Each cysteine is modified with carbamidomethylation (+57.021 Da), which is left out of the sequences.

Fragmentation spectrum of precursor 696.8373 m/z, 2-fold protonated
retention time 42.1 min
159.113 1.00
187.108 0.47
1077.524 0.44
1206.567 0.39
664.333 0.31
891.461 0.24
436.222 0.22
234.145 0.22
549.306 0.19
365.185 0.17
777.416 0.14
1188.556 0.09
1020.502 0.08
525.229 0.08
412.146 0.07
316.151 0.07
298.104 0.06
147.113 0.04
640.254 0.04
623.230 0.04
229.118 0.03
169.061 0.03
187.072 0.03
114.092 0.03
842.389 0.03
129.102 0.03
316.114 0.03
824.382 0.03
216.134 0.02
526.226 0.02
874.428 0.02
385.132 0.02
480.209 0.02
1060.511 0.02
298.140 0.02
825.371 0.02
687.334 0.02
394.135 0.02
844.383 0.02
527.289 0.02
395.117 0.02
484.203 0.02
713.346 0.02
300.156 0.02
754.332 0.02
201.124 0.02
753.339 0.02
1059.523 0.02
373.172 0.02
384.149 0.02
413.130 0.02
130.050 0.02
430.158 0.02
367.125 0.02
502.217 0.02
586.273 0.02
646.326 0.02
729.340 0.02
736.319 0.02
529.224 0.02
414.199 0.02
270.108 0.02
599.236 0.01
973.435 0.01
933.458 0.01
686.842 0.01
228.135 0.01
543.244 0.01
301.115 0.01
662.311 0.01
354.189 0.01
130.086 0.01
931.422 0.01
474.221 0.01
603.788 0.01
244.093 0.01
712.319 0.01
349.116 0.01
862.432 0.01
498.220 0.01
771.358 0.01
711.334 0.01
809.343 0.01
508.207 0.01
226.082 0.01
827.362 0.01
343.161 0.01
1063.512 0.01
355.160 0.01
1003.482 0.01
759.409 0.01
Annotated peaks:
  129.102 y1-H2O+
  130.086 y1-NH3+
  147.113 y1+
  159.113 a2+
  169.061 int EG-H2O
  187.072 int EG
  187.108 b2+
  201.124 int VE-CO
  216.134 y2-H2O+
  226.082 int EN-H2O
  228.135 int NL
  229.118 int VE
  234.145 y2+
  244.093 int EN
  298.104 int EGE-H2O
  298.140 b3-H2O+
  300.156 int DLA
  301.115 int GEN
  316.114 int EGE
  316.151 b3+
  343.161 int NLD
  355.160 b4-H2O+
  365.185 y3+
  373.172 b4+
  414.199 int GENL
  430.158 int EGEN
  436.222 y4+
  474.221 a5+
  484.203 b5-H2O+
  502.217 b5+
  549.306 y5+
  599.236 b6-NH3+
  603.788 y11++
  646.326 y6-H2O+
  664.333 y6+
  711.334 b7-H2O+
  712.319 b7-NH3+
  729.340 b7+
  759.409 y7-H2O+
  777.416 y7+
  874.428 y8-NH3+
  891.461 y8+
  1003.482 y9-NH3+
  1020.502 y9+
  1059.523 y10-H2O+
  1077.524 y10+
  1188.556 y11-H2O+
  1206.567 y11+
Best candidate: SVEGENLDLAMSK (very high, 99%)
Chemical formula: C57H97N15O23S
Mass error: -0.1 ppm
Bond coverage: 11 of 12
Organism: Homo sapiens
Neutral mass: 1391.660 Da
Residues whose order the peaks leave open: S1-V2

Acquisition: The material is from Homo sapiens. Which fragmentation method? HCD.